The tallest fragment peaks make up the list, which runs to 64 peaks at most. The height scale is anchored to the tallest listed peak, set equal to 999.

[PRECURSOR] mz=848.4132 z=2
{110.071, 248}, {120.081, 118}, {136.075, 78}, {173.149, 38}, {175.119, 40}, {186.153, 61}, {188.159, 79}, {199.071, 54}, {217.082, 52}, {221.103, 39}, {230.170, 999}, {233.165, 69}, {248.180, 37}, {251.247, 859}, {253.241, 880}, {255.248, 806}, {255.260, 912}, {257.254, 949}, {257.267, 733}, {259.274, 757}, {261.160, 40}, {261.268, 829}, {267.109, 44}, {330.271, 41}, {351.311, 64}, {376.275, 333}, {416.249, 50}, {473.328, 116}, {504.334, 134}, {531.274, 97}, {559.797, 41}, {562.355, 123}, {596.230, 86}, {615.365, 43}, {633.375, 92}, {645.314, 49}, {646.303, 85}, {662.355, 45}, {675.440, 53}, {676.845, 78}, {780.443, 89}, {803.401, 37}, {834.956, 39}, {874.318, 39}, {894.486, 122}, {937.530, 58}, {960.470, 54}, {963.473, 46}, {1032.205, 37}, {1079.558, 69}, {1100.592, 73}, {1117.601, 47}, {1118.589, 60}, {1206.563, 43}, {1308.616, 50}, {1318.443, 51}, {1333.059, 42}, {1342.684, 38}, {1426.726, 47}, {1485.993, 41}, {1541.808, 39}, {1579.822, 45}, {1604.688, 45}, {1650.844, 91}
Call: (ac)-ASEEHYDFIWK(tmt)
Conf.: very likely
PTMs: acetylation on the N-terminus and a TMT 6/10/11-plex tag on K11; Molecular formula: C77[13C]4H111N16[15N]O23; Mass error: -1.5 ppm; Backbone bonds with an ion: 6 of 10; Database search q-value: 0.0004; Protein match: Ras-related protein Rab-25 (MGAL_10B033617, A0A8B6D857); Neutral mass: 1694.812 Da
Assigned peaks:
{110.071, 248} [Imm-H], {120.081, 118} [Imm-F], {136.075, 78} [Imm-Y], {173.149, 38} [?], {175.119, 40} [?], {186.153, 61} [?], {188.159, 79} [?], {199.071, 54} [?], {217.082, 52} [?], {221.103, 39} [?], {230.170, 999} [whole tag], {233.165, 69} [?], {248.180, 37} [?], {251.247, 859} [?], {253.241, 880} [?], {255.248, 806} [?], {255.260, 912} [?], {257.254, 949} [?], {257.267, 733} [?], {259.274, 757} [?], {261.160, 40} [?], {261.268, 829} [?], {267.109, 44} [?], {330.271, 41} [?], {351.311, 64} [?], {376.275, 333} [y1+], {416.249, 50} [?], {473.328, 116} [?], {504.334, 134} [?], {531.274, 97} [?], {559.797, 41} [?], {562.355, 123} [y2+], {596.230, 86} [b5+], {615.365, 43} [?], {633.375, 92} [?], {645.314, 49} [?], {646.303, 85} [?], {662.355, 45} [?], {675.440, 53} [y3+], {676.845, 78} [?], {780.443, 89} [?], {803.401, 37} [?], {834.956, 39} [?], {874.318, 39} [b7+], {894.486, 122} [?], {937.530, 58} [y5+], {960.470, 54} [?], {963.473, 46} [?], {1032.205, 37} [?], {1079.558, 69} [?], {1100.592, 73} [y6+], {1117.601, 47} [?], {1118.589, 60} [?], {1206.563, 43} [?], {1308.616, 50} [?], {1318.443, 51} [?], {1333.059, 42} [?], {1342.684, 38} [?], {1426.726, 47} [?], {1485.993, 41} [?], {1541.808, 39} [?], {1579.822, 45} [?], {1604.688, 45} [?], {1650.844, 91} [?]

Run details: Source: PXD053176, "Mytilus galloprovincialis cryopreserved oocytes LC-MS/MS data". Sampled organism(s): Mytilus galloprovincialis. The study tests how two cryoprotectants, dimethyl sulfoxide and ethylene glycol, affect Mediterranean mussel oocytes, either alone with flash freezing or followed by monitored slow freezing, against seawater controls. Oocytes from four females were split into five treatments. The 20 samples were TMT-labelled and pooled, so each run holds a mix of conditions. Conditions of this sample: material: oocytes; multiplexed conditions: seawater control, DMSO 1.5 M, ethylene glycol 1.5 M, each cryoprotectant with flash freezing or monitored slow freezing; fraction: 5. The digesting enzyme was trypsin. Source instrument: LTQ Orbitrap Elite.